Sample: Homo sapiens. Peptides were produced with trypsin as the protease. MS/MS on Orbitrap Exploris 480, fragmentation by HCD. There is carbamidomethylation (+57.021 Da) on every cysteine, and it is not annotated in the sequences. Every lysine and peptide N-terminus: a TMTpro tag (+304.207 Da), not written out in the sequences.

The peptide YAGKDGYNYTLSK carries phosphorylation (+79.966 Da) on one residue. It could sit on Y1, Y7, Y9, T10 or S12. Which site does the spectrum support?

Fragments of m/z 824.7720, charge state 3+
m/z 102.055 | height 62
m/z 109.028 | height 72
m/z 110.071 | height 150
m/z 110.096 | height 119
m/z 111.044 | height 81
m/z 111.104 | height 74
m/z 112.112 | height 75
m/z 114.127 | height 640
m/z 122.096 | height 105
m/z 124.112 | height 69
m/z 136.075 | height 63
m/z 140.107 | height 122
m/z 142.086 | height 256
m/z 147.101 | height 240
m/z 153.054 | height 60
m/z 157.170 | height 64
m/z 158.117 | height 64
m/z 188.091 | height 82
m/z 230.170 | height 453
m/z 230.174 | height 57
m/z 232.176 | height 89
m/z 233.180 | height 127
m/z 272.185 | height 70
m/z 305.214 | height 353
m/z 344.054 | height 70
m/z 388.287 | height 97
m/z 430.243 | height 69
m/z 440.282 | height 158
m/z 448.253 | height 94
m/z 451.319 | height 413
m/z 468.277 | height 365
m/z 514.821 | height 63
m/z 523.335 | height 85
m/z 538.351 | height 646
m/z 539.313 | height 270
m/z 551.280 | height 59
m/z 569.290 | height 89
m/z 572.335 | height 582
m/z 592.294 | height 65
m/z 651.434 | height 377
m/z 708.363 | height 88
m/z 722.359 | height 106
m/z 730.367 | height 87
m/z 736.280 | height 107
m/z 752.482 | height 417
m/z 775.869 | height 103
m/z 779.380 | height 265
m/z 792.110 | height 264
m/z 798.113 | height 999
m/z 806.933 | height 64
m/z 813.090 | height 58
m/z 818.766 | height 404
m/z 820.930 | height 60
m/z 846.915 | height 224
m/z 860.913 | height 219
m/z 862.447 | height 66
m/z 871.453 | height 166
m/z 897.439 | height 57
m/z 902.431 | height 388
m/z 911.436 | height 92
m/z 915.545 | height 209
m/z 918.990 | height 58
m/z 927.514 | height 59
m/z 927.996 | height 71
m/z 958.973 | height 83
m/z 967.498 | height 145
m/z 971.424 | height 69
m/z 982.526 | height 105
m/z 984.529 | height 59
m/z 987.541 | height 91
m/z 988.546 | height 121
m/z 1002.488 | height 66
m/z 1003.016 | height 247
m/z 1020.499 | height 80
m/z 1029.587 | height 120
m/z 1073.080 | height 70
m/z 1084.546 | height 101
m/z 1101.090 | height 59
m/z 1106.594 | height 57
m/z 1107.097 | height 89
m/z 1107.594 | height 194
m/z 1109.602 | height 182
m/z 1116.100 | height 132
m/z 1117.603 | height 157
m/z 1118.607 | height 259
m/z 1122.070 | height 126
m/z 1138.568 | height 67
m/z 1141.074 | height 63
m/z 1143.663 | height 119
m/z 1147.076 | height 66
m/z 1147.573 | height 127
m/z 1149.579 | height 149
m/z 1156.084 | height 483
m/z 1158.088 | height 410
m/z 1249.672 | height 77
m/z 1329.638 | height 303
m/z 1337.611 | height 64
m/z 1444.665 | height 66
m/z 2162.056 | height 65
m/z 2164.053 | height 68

Y7 is the modified position, so the peptide reads YAGKDGY(+79.97)NYTLSK. Placement on Y7 fits b8++ at 779.380, y5 at 915.545 and y6 at 1029.587; placement on Y9 does not. ion(s): y4 at 752.482, b8++ at 779.380 and b9++ at 860.913 | fits: Y7 | does not fit: T10. Localization to Y7 is in line with y2 at 538.351, y3 at 651.434 and y4 at 752.482; localization to S12 is not.

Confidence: 0.99
Annotated peaks:
- 538.351: y2
- 572.335: b5++
- 752.482: y4
- 451.319: y1
- 818.766: prec-H2O+++
- 902.431: b10-H2O++
- 651.434: y3
- 468.277: b1
- 305.214: whole tag
- 1329.638: y8
- 539.313: b2
- 779.380: b8++
- 792.110: prec-H3PO4+++
- 1003.016: y12++
- 860.913: b9++
- 915.545: y5
- 440.282: a1
- 967.498: y11++
- 1029.587: y6
- 1143.663: b5
- 722.359: b7++
- 911.436: b10++
- 958.973: b11-H2O++
- 1444.665: y9
- 1002.488: b12-H2O++
- 514.821: b4++
- 136.075: imm(Y)